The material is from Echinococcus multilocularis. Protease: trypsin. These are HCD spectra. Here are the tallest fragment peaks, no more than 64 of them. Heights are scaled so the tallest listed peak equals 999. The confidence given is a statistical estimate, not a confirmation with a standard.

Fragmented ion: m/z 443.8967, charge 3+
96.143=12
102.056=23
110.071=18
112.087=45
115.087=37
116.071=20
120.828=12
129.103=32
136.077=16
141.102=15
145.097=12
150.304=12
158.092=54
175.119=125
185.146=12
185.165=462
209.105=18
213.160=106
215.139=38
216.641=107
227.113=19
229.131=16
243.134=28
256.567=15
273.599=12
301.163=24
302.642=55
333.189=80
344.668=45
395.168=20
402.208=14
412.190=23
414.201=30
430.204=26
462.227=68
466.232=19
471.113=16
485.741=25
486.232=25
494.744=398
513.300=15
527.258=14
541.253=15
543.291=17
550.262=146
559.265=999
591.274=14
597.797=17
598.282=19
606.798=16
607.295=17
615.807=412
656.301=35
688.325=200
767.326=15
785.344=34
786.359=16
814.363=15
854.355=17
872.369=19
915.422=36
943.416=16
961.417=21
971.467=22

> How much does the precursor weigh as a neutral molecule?
1328.668 Da, where the mass equals 3 times (m/z − 1.00728).

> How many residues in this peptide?
Residues: 12.

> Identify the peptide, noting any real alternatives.
* VLEGSRPEESAR [almost certain]

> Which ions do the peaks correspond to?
{"immonium E": 102.056, "immonium R-NH3": 112.087, "y1-NH3": 158.092, "y1": 175.119, "a2": 185.165, "b2": 213.160, "LE-CO internal": 215.139, "y2-NH3": 229.131, "LE internal": 243.134, "GSR internal": 301.163, "y3": 333.189, "y6²⁺": 344.668, "y7-NH3²⁺": 414.201, "EGSR internal": 430.204, "y4": 462.227, "y8²⁺": 466.232, "y9-H2O²⁺": 485.741, "y9-NH3²⁺": 486.232, "y9²⁺": 494.744, "y10-H2O²⁺": 550.262, "y10²⁺": 559.265, "y5": 591.274, "y11-H2O²⁺": 606.798, "y11-NH3²⁺": 607.295, "y11²⁺": 615.807, "y6": 688.325}

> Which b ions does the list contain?
b2.

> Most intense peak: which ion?
m/z 559.265 is due to y10²⁺, that is, the last 10 residues (EGSRPEESAR), charge 2+.

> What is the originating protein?
Gamma-soluble NSF attachment protein (EmuJ_000924400, A0A068Y9T7), residues 123 to 134.